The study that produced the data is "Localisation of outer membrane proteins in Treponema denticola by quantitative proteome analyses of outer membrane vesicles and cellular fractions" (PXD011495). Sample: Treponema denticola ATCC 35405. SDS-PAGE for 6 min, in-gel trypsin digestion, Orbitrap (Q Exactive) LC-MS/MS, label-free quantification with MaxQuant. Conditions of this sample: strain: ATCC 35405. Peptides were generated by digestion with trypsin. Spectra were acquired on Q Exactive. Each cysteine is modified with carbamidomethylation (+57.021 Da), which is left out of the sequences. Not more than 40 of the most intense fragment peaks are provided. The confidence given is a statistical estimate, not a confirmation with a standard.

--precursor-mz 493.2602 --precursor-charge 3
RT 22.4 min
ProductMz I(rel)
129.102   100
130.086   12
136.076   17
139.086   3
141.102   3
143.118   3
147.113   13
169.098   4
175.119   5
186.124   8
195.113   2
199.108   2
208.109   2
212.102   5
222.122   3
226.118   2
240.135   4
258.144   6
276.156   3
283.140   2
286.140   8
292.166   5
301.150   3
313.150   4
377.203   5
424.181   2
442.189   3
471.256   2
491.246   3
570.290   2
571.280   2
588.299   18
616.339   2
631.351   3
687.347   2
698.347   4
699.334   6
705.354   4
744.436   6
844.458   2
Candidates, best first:
1. GKDGLYKQPNTEK 99%
Error: +1.0 ppm
Matched intensity: 82%
Backbone bonds with an ion: 9 of 12
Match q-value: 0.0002
Protein match: NAD-dependent protein deacetylase (cobB, Q73KE1)
Residues: 40-52
Order not fixed by the main ion series: G1-K2, G4-L5, K7-Q8
Ions assigned: 147.113: y1, 276.156: y2, 377.203: y3, 491.246: y4, 588.299: y5, 844.458: y7, 186.124: b2, 301.150: b3, 471.256: b5, 129.102: y1-H2O, 130.086: y1-NH3, 258.144: y2-H2O, 570.290: y5-H2O, 286.140: y5-NH3 2+, 698.347: y6-H2O, 699.334: y6-NH3, 169.098: b2-NH3, 283.140: b3-H2O, 212.102: int PN, 226.118: int QP, 292.166: int YK, 313.150: int PNT, 136.076: immonium Y